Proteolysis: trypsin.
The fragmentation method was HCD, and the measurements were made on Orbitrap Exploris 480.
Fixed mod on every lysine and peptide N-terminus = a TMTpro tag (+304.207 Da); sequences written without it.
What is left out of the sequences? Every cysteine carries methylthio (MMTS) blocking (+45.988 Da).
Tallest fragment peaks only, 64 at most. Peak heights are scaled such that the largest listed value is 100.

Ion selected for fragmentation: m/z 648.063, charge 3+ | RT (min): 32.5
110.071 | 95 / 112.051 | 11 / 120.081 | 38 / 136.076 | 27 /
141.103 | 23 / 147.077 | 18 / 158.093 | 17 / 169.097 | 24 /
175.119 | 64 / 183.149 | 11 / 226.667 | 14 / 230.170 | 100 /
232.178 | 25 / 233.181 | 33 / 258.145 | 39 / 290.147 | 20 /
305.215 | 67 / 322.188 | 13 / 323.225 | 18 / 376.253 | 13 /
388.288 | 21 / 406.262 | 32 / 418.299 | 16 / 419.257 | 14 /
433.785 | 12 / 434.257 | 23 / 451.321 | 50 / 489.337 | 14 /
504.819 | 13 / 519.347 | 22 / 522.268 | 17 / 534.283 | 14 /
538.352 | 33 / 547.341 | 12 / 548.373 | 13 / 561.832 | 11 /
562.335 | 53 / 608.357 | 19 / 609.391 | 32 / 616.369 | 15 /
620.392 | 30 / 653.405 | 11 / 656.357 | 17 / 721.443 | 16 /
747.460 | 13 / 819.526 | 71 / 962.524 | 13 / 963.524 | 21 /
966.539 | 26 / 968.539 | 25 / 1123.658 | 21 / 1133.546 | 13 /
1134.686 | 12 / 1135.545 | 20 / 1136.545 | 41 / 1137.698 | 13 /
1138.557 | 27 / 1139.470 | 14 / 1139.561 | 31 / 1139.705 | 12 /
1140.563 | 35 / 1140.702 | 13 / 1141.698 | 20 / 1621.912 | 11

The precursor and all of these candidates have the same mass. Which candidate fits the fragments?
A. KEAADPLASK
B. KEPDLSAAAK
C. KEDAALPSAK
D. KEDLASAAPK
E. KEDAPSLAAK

It is A, KEAADPLASK. b and y ions matched to peaks: 8 for A, 2 for B, 6 for C, 3 for D and 2 for E.

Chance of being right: 0.98
Ions assigned: 305.215: whole tag, 433.785: b2^2, 451.321: y1, 504.819: b4^2, 538.352: y2, 562.335: b5^2, 609.391: y3, 819.526: y5, 1123.658: b5